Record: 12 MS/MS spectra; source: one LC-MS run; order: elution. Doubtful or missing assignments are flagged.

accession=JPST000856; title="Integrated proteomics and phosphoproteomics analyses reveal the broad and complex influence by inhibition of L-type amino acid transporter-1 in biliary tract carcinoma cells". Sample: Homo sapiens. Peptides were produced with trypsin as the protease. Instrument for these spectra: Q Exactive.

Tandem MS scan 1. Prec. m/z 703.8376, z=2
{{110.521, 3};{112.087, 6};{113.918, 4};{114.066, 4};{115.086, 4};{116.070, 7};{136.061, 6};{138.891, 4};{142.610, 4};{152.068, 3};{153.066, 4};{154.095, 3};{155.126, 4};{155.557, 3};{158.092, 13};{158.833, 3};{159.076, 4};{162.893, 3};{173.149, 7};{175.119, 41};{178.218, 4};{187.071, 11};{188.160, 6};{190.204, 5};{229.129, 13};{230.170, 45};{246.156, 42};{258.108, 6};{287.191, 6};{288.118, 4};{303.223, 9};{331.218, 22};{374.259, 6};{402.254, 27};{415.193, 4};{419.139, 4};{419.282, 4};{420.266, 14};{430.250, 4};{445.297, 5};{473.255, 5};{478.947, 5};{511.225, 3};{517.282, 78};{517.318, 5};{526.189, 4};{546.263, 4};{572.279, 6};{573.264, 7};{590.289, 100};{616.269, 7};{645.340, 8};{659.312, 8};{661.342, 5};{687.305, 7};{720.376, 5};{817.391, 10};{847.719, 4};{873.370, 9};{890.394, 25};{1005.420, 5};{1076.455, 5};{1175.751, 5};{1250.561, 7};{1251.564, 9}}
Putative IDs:
1) [TMT6plex]-TAN[Deamidated]QGN[Deamidated]GTGEAR | secure, 99%
Bond coverage: 7 of 11 | Organism: Homo sapiens
Matched peaks:
ion	m/z
immonium R-NH3	112.09
y1-NH3	158.09
GT internal	159.08
y1	175.12
AN[Deamidated] internal	187.07
y2-NH3	229.13
intact tag	230.17
y2	246.16
GEA internal	258.11
TGE internal	288.12
a1	303.22
b1	331.22
a2	374.26
b2	402.25
y4-NH3	415.19
b3	517.28
y6-H2O	572.28
y6-NH3	573.26
y6	590.29
b4	645.34
y7-H2O	687.31
b6	817.39
y9-NH3	873.37
y9	890.39
y10	1005.42
y11	1076.46

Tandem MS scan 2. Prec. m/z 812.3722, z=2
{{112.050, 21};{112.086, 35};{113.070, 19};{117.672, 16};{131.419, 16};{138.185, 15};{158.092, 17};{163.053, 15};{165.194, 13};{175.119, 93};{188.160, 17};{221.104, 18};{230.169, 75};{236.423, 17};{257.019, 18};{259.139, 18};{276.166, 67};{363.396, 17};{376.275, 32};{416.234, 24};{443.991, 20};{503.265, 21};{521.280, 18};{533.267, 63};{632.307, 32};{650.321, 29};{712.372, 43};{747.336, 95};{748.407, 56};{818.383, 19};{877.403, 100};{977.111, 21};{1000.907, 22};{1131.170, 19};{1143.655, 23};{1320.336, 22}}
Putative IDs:
1) [TMT6plex]-GESEN[Deamidated]AGTN[Deamidated]QETR | probable, 95%
Bond coverage: 7 of 12 | Organism: Homo sapiens
Matched peaks:
ion	m/z
immonium R-NH3	112.09
y1-NH3	158.09
y1	175.12
intact tag	230.17
y2-NH3	259.14
y2	276.17
b2	416.23
b3	503.27
y4	533.27
b4	632.31
b5	747.34
y8	877.40

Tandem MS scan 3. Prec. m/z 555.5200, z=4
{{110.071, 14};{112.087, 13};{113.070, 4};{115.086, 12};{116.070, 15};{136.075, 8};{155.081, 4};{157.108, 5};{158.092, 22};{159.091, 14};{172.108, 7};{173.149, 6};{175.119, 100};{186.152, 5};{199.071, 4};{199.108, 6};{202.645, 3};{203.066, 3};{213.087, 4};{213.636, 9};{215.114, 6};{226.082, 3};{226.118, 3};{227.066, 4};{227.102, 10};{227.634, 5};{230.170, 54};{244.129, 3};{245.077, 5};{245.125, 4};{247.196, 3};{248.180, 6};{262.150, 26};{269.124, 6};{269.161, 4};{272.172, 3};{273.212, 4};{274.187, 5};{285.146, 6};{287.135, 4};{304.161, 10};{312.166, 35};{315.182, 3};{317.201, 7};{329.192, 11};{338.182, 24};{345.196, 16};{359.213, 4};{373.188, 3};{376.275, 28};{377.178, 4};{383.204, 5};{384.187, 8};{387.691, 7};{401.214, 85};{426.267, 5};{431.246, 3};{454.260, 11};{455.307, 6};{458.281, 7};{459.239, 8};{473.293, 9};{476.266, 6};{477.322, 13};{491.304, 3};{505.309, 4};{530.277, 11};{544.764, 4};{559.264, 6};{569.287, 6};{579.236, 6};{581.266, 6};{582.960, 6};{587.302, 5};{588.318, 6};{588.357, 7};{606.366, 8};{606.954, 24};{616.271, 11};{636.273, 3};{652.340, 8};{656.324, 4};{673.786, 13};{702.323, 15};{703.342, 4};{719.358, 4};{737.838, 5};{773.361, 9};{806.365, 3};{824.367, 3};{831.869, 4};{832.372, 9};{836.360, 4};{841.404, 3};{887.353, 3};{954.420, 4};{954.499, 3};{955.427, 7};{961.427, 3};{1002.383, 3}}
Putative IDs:
1) [TMT6plex]-DNQDREEN[Deamidated]DK[TMT6plex]DPER | probable, 95%
Bond coverage: 9 of 13 | Organism: Homo sapiens
Matched peaks:
ion	m/z
immonium R-NH3	112.09
y1-H2O	157.11
y1-NH3	158.09
y1	175.12
intact tag	230.17
y2-NH3	287.14
y2	304.16
a1	317.20
b1	345.20
y3-H2O	383.20
y3-NH3	384.19
y3	401.21
a2	431.25
b2	459.24
b3-H2O	569.29
b3	587.30
N[Deamidated]DK[TMT6plex] internal	588.32
b11³⁺	606.95
b8²⁺	616.27
b9²⁺	673.79
b4	702.32
N[Deamidated]DK[TMT6plex]D internal	703.34
b5-NH3	841.40

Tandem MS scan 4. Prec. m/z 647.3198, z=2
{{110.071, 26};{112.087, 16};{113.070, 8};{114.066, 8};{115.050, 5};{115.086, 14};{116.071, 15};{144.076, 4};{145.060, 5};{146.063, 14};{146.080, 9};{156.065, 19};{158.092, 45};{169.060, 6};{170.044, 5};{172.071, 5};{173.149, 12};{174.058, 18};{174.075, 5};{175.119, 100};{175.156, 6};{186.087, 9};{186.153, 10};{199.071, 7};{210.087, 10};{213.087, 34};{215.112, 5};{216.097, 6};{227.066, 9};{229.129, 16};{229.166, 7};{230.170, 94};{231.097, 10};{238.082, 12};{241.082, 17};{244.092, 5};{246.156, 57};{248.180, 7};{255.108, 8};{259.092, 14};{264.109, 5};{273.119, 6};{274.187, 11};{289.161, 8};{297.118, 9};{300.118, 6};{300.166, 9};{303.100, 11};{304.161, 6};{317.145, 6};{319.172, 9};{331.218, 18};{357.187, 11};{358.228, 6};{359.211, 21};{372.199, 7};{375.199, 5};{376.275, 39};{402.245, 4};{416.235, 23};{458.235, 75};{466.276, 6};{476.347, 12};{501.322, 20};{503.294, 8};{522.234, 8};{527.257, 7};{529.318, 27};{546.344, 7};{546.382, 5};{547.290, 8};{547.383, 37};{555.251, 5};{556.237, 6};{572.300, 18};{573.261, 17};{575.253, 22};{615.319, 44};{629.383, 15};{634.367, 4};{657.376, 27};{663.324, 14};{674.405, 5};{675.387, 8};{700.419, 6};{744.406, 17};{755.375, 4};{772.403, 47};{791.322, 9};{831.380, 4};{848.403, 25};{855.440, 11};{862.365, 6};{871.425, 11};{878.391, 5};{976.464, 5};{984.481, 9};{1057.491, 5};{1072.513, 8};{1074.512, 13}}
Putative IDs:
1) [TMT6plex]-EGLQN[Deamidated]M[Oxidation]EAR | secure, 98%
Bond coverage: 8 of 8 | Organism: Homo sapiens
Matched peaks:
ion	m/z
immonium R-NH3	112.09
y1-NH3	158.09
y1	175.12
y2-NH3	229.13
intact tag	230.17
y2	246.16
a1	331.22
y3-H2O	357.19
b1	359.21
y3	375.20
b2	416.24
y4-CH4SO	458.24
a3	501.32
y4	522.23
b3	529.32
y5-CH4SO	573.26
p-CH4SO²⁺	615.32
a4	629.38
b4	657.38
a5	744.41
b5-NH3	755.38
b5	772.40
b6-CH4SO	855.44
y8-CH4SO	871.43
b7-CH4SO	984.48

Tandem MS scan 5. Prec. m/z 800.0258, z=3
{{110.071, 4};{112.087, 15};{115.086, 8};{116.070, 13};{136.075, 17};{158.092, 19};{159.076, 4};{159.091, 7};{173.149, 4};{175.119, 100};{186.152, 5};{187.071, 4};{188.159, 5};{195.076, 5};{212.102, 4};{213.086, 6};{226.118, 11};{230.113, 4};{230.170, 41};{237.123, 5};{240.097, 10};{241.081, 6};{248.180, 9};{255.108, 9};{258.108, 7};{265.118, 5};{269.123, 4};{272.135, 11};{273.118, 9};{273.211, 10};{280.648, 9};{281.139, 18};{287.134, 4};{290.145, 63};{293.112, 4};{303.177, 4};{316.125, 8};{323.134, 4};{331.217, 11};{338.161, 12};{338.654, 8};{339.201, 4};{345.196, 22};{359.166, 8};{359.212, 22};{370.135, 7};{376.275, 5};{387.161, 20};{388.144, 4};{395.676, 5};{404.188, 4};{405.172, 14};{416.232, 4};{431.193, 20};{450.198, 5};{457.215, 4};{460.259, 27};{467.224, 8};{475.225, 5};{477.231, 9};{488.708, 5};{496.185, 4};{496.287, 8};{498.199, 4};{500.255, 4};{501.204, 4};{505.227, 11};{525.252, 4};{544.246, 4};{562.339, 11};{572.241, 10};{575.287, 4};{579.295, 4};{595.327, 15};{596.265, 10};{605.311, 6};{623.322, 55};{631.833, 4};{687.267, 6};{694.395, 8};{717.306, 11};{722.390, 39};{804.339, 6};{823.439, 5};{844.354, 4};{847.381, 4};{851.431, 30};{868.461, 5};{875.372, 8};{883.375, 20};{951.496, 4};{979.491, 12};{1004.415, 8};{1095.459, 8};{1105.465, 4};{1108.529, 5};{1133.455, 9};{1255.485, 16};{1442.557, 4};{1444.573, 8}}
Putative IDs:
1) [TMT6plex]-ETYVEQEQGEN[Deamidated]ANDRN[Deamidated]DR | probable, 95%
Bond coverage: 15 of 17 | Organism: Homo sapiens
Matched peaks:
ion	m/z
immonium R-NH3	112.09
immonium Y	136.08
y1-NH3	158.09
GE-CO internal	159.08
y1	175.12
GE internal	187.07
EQ-CO internal	230.11
intact tag	230.17
TY-CO internal	237.12
EQ-H2O internal	240.10
EQ internal	258.11
TY internal	265.12
y2-H2O	272.14
y2-NH3	273.12
y4²⁺	281.14
y2	290.15
a1	331.22
y5²⁺	338.65
b1	359.21
y3-H2O	387.16
y3-NH3	388.14
y6²⁺	395.68
y3	405.17
y7²⁺	431.19
ANDR internal	457.22
b2	460.26
y8²⁺	488.71
NDRN[Deamidated] internal	501.20
y4-NH3	544.25
a3	595.33
b3-H2O	605.31
b3	623.32
a4	694.40
b4	722.39
a5	823.44
y7-NH3	844.35
b5	851.43
a6	951.50
b6	979.49
b7	1108.53

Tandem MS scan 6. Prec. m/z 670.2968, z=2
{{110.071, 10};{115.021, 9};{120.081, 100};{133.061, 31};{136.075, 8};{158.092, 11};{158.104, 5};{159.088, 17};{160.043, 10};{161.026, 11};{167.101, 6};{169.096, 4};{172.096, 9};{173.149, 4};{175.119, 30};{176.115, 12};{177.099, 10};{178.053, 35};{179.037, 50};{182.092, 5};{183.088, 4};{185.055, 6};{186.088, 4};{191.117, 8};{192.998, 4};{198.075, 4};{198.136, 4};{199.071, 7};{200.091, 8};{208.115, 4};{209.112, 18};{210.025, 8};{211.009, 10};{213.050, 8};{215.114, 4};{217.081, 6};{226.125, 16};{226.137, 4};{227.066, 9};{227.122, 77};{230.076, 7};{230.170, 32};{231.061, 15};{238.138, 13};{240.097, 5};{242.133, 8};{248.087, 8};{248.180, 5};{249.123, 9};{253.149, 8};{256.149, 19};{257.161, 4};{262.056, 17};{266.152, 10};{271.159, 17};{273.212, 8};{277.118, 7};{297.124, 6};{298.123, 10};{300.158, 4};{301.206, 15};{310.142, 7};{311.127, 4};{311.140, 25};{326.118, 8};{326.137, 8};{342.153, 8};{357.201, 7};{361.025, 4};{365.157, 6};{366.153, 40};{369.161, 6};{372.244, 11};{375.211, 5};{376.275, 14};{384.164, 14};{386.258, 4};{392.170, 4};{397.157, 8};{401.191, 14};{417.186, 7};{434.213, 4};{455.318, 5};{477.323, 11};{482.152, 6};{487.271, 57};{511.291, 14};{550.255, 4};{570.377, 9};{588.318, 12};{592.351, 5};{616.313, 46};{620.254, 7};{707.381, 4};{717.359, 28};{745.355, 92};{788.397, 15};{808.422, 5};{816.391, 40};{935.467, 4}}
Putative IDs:
1) [TMT6plex]-AADEEAFEDN | secure, 99%
Bond coverage: 8 of 9 | Organism: Homo sapiens
Matched peaks:
ion	m/z
immonium F	120.08
y1	133.06
y2-H2O	230.08
intact tag	230.17
y2-NH3	231.06
y2	248.09
a1	273.21
b1	301.21
b2	372.24
b3	487.27
a4	588.32
b4	616.31
a5	717.36
b5	745.36
a6	788.40
b6	816.39

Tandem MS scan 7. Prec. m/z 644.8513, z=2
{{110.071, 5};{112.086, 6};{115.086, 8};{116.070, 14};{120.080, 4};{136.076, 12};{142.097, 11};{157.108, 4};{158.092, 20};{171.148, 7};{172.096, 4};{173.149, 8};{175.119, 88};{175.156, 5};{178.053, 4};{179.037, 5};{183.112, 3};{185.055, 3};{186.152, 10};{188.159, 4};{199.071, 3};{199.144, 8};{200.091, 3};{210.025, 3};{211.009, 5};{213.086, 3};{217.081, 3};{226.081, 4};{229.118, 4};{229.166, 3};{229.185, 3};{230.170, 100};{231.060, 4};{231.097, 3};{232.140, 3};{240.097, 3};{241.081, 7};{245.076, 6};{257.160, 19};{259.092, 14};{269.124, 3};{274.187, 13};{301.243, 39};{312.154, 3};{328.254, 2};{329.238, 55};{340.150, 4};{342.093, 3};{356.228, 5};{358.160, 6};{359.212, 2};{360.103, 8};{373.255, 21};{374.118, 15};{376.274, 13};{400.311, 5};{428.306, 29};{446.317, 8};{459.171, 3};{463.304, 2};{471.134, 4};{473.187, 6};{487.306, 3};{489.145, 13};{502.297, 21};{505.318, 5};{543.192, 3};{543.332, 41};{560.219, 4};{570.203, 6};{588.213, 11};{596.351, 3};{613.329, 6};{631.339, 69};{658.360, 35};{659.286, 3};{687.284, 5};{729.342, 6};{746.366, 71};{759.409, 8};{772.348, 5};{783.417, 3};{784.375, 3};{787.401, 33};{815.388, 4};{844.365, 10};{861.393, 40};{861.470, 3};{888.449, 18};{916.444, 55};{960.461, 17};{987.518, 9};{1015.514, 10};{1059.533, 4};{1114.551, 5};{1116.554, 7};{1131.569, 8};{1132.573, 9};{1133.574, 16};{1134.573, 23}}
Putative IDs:
1) [TMT6plex]-VVN[Deamidated]DEEVVR | secure, 99%
Bond coverage: 8 of 8 | Organism: Homo sapiens
Matched peaks:
ion	m/z
immonium R-NH3	112.09
y1-H2O	157.11
y1-NH3	158.09
VV-CO internal	171.15
y1	175.12
VV internal	199.14
DE-CO internal	217.08
EV internal	229.12
intact tag	230.17
N[Deamidated]D internal	231.06
EE-CO internal	231.10
EE-H2O internal	241.08
DE internal	245.08
y2-NH3	257.16
EE internal	259.09
y2	274.19
a1	301.24
b1	329.24
EEV-H2O internal	340.15
N[Deamidated]DE-H2O internal	342.09
y3-NH3	356.23
EEV internal	358.16
N[Deamidated]DE internal	360.10
y3	373.26
DEE internal	374.12
a2	400.31
b2	428.31
VN[Deamidated]DE internal	459.17
DEEV internal	473.19
N[Deamidated]DEE internal	489.15
y4	502.30
b3	543.33
y5-H2O	613.33
y5	631.34
b4	658.36
y6-NH3	729.34
y6	746.37
a5	759.41
b5	787.40
y7-NH3	844.37
y7	861.39
a6	888.45
b6	916.44
y8	960.46
a7	987.52
b7	1015.51

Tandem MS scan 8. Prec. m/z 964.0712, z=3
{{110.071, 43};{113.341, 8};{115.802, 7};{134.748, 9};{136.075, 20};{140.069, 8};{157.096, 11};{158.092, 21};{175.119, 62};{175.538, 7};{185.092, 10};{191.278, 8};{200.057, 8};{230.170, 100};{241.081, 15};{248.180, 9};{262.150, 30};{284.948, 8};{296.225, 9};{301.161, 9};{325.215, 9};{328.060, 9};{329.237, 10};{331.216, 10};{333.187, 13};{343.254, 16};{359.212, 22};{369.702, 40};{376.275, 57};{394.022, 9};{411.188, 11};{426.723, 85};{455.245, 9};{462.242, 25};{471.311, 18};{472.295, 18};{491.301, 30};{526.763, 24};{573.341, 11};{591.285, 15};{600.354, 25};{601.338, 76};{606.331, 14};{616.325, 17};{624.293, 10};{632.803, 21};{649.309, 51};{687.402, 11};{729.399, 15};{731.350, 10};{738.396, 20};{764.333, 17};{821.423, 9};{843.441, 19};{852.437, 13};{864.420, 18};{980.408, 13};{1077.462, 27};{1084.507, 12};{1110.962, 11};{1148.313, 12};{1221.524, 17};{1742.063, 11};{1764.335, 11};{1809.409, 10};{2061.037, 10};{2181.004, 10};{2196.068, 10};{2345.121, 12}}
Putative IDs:
1) [TMT6plex]-ELEHNAEET[Phospho]YGENDENTDDK[TMT6plex] | favoured, 75%
2) [TMT6plex]-ELEHNAEETY[Phospho]GENDENTDDK[TMT6plex] | outside chance, 10%
Organism: Homo sapiens
Matched peaks, assuming the first:
ion	m/z
immonium H	110.07
immonium Y	136.08
intact tag	230.17
a1	331.22
b1	359.21
b4²⁺	369.70
y1	376.28
b5²⁺	426.72
b6²⁺	462.24
b2	472.30
y2	491.30
b7²⁺	526.76
a3	573.34
b8²⁺	591.29
b3	601.34
y3	606.33
b9-H3PO4²⁺	632.80
b4	738.40
y5	821.42
b5	852.44

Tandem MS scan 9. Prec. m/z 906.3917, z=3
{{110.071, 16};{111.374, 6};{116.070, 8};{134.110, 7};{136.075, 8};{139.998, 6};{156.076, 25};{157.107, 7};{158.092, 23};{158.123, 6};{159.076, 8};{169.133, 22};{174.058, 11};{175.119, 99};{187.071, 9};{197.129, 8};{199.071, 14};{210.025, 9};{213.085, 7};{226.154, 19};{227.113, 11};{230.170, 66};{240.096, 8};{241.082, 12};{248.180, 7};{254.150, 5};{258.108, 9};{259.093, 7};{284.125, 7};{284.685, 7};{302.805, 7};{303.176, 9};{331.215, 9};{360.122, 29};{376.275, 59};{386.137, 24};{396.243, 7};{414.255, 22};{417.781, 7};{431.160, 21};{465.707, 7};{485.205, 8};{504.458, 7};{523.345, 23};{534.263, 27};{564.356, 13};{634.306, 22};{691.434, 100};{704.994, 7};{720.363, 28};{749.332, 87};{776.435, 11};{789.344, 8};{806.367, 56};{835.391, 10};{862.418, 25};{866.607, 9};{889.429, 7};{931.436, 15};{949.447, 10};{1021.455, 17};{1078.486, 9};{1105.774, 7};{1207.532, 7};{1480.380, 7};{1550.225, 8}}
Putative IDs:
1) [TMT6plex]-GTMDDISQ[Deamidated]EEGSSQGEDSVSGSQR with an M+1 precursor | favoured, 65%
2) [TMT6plex]-GTMDDISQ[Deamidated]EEGSSQ[Deamidated]GEDSVSGSQR | outside chance, 25%
Organism: Homo sapiens
Matched peaks, assuming the first:
ion	m/z
y1-H2O	157.11
y1-NH3	158.09
y1	175.12
intact tag	230.17
y2	303.18
y5	534.26
b4	634.31
y7	720.36
b5	749.33
y8	835.39
b6	862.42
b7-H2O	931.44
b7	949.45
y10	1021.46
b8	1078.49
b9	1207.53

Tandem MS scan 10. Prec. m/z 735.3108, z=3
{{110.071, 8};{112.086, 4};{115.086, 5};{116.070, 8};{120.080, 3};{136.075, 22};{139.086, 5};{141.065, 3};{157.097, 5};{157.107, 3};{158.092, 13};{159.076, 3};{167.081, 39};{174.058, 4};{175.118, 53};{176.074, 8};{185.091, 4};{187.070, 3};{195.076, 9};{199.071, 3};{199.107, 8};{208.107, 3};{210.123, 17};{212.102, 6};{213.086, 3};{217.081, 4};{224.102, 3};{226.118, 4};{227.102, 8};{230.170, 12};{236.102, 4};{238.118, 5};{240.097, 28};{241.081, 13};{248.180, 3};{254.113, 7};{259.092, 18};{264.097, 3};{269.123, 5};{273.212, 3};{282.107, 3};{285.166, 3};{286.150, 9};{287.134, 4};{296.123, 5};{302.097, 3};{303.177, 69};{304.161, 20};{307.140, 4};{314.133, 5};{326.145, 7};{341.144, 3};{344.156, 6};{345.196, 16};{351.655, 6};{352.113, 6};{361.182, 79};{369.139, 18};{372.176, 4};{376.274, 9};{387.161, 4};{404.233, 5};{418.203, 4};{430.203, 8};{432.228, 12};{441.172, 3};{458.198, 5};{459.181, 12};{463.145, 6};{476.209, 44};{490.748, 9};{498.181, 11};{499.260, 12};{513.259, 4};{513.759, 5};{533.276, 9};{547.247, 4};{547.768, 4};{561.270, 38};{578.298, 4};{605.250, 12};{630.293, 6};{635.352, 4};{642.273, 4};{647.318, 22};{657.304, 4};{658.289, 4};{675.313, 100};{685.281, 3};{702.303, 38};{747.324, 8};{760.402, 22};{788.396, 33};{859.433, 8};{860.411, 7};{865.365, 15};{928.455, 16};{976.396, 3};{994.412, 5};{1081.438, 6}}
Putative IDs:
1) [TMT6plex]-DSENLASPSEY[Phospho]PEN[Deamidated]GER | probable, 90%
Bond coverage: 12 of 16 | Organism: Homo sapiens
Matched peaks:
ion	m/z
immonium R-NH3	112.09
immonium Y	136.08
AS-H2O internal	141.07
SP-CO internal	157.10
y1-H2O	157.11
y1-NH3	158.09
AS internal	159.08
SP-H2O internal	167.08
y1	175.12
SP internal	185.09
GE internal	187.07
SE-H2O internal	199.07
PE-CO internal	199.11
SE internal	217.08
PE internal	227.10
intact tag	230.17
y2-H2O	286.15
y2-NH3	287.13
PSE-H2O internal	296.12
EN[Deamidated]G internal	302.10
y2	304.16
PSE internal	314.13
y3-NH3	344.16
b1	345.20
y6²⁺	351.66
y3	361.18
a2	404.23
b2	432.23
y4-H2O	458.20
y4-NH3	459.18
y4	476.21
a3	533.28
b3	561.27
y5	605.25
a4	647.32
b4-H2O	657.30
b4-NH3	658.29
b4	675.31
y6-NH3	685.28
y6	702.30
a5	760.40
b5	788.40
b6	859.43
b7-H2O	928.46

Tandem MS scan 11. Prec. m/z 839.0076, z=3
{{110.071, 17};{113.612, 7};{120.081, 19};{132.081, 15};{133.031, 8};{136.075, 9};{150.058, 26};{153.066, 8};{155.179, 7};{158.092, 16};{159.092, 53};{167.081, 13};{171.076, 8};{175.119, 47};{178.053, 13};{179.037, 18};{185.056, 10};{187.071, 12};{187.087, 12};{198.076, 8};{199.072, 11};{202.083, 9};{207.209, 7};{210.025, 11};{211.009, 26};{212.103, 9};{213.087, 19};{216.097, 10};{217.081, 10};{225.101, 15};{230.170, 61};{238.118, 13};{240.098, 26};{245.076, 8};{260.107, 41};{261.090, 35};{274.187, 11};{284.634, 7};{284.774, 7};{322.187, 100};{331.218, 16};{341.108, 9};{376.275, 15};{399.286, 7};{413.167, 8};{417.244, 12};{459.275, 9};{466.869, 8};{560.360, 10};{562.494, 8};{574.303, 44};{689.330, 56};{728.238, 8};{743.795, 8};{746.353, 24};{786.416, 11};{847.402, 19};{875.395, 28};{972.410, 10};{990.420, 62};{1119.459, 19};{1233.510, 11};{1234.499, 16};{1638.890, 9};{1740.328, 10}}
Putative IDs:
1) [TMT6plex]-TQDDGEDEN[Deamidated]NTWN[Deamidated]GNSTQQM | outside chance, 20%
2) [TMT6plex]-TQDDGEDENNTWN[Deamidated]GN[Deamidated]STQQM | outside chance, 20%
3) [TMT6plex]-TQDDGEDENNTWN[Deamidated]GNSTQ[Deamidated]QM | outside chance, 15%
4) [TMT6plex]-TQDDGEDENN[Deamidated]TWN[Deamidated]GNSTQQM | outside chance, 15%
Matched peaks, assuming the first:
ion	m/z
y1	150.06
immonium W	159.09
intact tag	230.17
y2-H2O	260.11
y2-NH3	261.09
b1	331.22
b2	459.28
b3	574.30
b4	689.33
b5	746.35
a6	847.40
b6	875.40
b7-H2O	972.41
b7	990.42
b8	1119.46
b9	1234.50

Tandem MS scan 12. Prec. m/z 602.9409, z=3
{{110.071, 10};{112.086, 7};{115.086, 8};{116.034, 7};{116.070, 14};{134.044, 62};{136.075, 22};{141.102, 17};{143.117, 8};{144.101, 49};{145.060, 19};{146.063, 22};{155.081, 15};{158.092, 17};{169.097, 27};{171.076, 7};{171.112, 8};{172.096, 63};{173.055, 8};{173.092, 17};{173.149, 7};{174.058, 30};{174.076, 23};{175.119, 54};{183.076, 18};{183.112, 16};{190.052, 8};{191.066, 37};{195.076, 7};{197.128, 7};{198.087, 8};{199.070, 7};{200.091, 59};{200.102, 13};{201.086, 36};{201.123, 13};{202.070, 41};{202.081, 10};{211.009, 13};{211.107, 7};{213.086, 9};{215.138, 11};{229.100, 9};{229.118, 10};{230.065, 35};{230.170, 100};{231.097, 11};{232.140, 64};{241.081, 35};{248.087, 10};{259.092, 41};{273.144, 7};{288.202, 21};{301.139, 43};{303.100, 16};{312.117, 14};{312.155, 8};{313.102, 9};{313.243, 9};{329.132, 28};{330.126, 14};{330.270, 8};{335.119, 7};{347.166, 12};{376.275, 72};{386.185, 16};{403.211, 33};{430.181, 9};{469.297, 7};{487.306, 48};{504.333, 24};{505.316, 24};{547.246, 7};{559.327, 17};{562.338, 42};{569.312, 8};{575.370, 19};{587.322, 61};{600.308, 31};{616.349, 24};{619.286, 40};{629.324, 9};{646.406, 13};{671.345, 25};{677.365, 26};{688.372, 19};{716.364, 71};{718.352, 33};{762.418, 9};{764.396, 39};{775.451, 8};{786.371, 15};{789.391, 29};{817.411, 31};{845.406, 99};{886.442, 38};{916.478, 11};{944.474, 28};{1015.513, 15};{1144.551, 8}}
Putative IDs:
1) [TMT6plex]-EK[Succinyl]EEVAEEAQSGGD | probable, 90%
Bond coverage: 10 of 13 | Organism: Homo sapiens
Matched peaks:
ion	m/z
y1-H2O	116.03
y1	134.04
y2-H2O	173.06
y2	191.07
intact tag	230.17
y3	248.09
y4	335.12
a2	559.33
b2-H2O	569.31
b2	587.32
a3	688.37
b3	716.36
a4	817.41
b4	845.41
a5	916.48
b5	944.47
b6	1015.51
b7	1144.55